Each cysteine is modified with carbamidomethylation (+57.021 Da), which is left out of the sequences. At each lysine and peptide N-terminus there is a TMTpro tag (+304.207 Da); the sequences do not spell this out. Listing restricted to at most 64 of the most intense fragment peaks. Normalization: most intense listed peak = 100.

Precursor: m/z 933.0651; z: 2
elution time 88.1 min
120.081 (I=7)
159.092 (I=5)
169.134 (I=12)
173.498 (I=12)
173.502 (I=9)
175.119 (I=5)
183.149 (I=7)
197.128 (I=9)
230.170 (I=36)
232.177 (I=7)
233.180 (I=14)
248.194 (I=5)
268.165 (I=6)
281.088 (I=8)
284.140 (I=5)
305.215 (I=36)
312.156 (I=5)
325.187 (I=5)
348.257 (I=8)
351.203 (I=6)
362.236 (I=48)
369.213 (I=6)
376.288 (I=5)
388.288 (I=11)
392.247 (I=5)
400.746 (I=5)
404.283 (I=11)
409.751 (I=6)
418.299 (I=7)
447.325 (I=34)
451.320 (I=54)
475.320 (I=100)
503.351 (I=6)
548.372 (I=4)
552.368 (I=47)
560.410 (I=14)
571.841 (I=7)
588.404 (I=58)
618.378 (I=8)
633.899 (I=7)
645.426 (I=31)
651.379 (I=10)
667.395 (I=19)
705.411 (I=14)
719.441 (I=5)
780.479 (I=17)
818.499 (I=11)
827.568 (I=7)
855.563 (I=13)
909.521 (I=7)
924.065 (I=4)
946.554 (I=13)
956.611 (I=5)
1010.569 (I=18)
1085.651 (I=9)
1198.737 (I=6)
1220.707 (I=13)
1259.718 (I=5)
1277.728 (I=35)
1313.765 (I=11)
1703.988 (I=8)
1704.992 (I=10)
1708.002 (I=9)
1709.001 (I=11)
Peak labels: y1+ 451.320, y2+ 552.368, y3+ 667.395, y4+ 780.479, y5+ 909.521, y6+ 1010.569, y8+ 1220.707, y9+ 1277.728, b1+ 362.236, b2+ 475.320, b3+ 588.404, b4+ 645.426, b6+ 855.563, b7+ 956.611, b8+ 1085.651, b9+ 1198.737, b10+ 1313.765, y9-H2O+ 1259.718, a2+ 447.325, a3+ 560.410, a6+ 827.568, precursor-H2O++ 924.065, internal IGP 268.165, internal GPLT 369.213, intact tag 305.215
Putative peptide: GLIGPLTELDTK
P(correct): 0.99
Theoretical neutral mass: 1864.1167 Da; Matched intensity: 64%; Bonds covered: 10 of 11; Measured neutral mass: 1864.116 Da; Order not shown by the fragments: P5-L6

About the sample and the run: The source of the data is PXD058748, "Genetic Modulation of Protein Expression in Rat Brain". The sample comes from Rattus norvegicus. The sample: material: whole brain. The peptides result from digestion with trypsin. Recorded with HCD fragmentation (instrument: Orbitrap Fusion).